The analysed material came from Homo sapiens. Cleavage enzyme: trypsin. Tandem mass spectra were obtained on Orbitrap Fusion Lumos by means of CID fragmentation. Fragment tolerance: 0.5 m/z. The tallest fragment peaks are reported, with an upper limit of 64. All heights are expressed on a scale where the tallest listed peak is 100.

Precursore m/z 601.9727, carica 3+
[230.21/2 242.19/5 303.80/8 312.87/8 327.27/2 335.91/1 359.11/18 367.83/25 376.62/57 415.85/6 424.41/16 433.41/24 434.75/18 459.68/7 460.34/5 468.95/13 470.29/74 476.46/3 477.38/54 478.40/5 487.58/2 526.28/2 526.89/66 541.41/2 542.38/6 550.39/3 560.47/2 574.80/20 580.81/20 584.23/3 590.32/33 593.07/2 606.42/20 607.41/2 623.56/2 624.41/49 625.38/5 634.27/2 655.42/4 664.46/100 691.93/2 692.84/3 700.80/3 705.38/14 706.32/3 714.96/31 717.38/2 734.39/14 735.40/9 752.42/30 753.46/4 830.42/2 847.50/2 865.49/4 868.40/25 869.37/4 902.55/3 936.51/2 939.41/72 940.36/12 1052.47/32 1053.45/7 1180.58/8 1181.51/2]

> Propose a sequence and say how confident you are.
[TMT6plex]-DC[Carbamidomethyl]EAYALQM[Oxidation]TK[TMT6plex] (0.99)

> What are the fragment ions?
b9++ = 664.46, b6++ = 470.29, b6 = 939.41, b7++ = 526.89, y4++ = 376.62, y2 = 477.38, y3 = 624.41, b7 = 1052.47, b10++ = 714.96, y4 = 752.42, b5 = 868.40, y5++ = 433.41, y3-H2O = 606.42, b5++ = 434.75, y5-H2O++ = 424.41, y4-H2O = 734.39, b4 = 705.38, y6++ = 468.95, b6 isotope = 940.36, b8 = 1180.58, y3++ = 312.87, b7 isotope = 1053.45, y3 isotope = 625.38, y2 isotope = 478.40, y4 isotope = 753.46, y5 = 865.49, b5 isotope = 869.37, b9-H2O++ = 655.42, y7++ = 550.39, b4 isotope = 706.32, y7-H2O++ = 541.41, y5-H2O = 847.50, b8 isotope = 1181.51, y6 = 936.51, b3 = 634.27

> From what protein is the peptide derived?
Exosome RNA helicase MTR4 (MTREX, P42285), residues 398 to 408.

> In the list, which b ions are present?
b3, b4, b5, b6, b7, b8, b9 and b10.

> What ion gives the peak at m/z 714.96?
m/z 714.96 represents b10++, namely the first 10 residues (DCEAYALQMT), charge 2+.

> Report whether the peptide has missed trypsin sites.
Missed cleavages: none.